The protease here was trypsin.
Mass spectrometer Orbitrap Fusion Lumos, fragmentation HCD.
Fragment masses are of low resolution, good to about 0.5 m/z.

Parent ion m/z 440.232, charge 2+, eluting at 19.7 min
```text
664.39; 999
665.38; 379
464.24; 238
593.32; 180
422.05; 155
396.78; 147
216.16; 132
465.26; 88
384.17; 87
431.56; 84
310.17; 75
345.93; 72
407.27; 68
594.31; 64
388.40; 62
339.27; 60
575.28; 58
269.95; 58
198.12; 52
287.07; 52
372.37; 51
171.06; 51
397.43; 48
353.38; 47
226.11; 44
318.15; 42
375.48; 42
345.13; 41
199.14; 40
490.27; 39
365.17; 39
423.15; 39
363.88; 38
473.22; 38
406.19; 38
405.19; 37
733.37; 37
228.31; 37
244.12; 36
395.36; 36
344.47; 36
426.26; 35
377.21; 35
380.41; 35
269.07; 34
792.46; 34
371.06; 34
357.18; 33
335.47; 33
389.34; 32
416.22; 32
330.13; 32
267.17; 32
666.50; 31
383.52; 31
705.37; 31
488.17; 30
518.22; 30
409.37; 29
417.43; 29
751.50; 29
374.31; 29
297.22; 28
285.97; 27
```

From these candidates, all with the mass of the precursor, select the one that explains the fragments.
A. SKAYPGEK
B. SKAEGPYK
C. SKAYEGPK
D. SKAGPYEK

B
Match counts for b and y ions: 9 for A, 14 for B, 10 for C and 10 for D.

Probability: 0.99
Peaks accounted for: 198.12 [b2-H2O], 216.16 [b2], 310.17 [y2], 396.78 [y7²⁺], 407.27 [y3], 416.22 [b4], 431.56 [precursor-H2O²⁺], 464.24 [y4], 465.26 [y4 isotope], 473.22 [b5], 575.28 [y5-H2O], 593.32 [y5], 594.31 [y5 isotope], 664.39 [y6], 665.38 [y6 isotope], 733.37 [b7], 792.46 [y7]